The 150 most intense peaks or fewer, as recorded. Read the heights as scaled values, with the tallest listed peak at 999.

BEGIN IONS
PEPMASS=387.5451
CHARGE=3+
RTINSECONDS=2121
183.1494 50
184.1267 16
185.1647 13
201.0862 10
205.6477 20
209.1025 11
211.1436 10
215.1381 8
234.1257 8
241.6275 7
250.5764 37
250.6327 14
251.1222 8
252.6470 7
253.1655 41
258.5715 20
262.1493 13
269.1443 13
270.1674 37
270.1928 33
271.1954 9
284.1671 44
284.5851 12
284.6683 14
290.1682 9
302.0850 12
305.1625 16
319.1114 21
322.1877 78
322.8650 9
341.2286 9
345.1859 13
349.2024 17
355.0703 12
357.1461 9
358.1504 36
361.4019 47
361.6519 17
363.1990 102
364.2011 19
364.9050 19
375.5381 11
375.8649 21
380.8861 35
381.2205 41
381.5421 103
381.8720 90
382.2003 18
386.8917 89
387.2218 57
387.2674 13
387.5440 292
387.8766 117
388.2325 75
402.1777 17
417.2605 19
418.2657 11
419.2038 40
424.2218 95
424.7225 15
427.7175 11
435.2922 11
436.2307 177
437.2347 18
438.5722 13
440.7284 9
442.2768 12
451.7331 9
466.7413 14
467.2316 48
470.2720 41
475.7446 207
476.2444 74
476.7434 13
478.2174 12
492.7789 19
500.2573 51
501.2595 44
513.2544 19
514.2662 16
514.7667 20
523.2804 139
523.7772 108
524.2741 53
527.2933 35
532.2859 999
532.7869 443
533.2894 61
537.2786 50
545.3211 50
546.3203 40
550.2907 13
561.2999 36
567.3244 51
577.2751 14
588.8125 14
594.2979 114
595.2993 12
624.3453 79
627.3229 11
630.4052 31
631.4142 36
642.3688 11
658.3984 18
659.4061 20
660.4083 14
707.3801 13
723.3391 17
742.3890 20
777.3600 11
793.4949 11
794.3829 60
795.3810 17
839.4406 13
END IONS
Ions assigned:
322.1877	y2 +FR
436.2307	y3 +N
537.2786	y4 +T
269.1443	y4^2
594.2979	y5 +G
723.3391	y6 +E
794.3829	y7 +A
475.7446	y8^2 +R
532.2859	y9^2 +L
211.1436	b2 +PL
184.1267	b3^2 +R
567.3244	b5 +AE
284.1671	b5^2
624.3453	b6 +G
363.1990	b7^2 +T
839.4406	b8 +N
305.1625	y2-NH3
419.2038	y3-NH3
577.2751	y5-NH3
777.3600	y7-NH3
466.7413	y8-H2O^2
467.2316	y8-NH3^2
523.2804	y9-H2O^2
550.2907	b5-NH3
707.3801	b7-H2O
183.1494	a2
381.5421	precursor-H2O^3
381.8720	precursor-NH3^3
387.5440	precursor^3
201.0862	int. AE
270.1928	int. LR
341.2286	int. LRA
470.2720	int. LRAE
271.1954	int. LR M+1
284.6683	b5^2 M+1
387.8766	precursor^3 M+1
437.2347	y3 M+1
476.2444	y8^2 M+1
476.7434	y8^2 M+2
523.7772	y9-H2O^2 M+1
524.2741	y9-H2O^2 M+2
532.7869	y9^2 M+1
533.2894	y9^2 M+2
595.2993	y5 M+1
795.3810	y7 M+1
Match: PLRAEGTNFR (confidence 99%)
Mods: none | Protein: Programmed cell death 6-interacting protein (PDCD6IP, Q8WUM4) | Taxon: Homo sapiens | Neutral mass: 1159.613 Da

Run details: The biological source of the sample is Homo sapiens. Conditions of this sample: run type: fraction series; material: cell lysate tryptic digest; method: 2D SCX-RP UHPLC-MS/MS, long gradients; fraction: SCX 500 mM salt step. Enzyme: trypsin. Note that fragmentation was by HCD.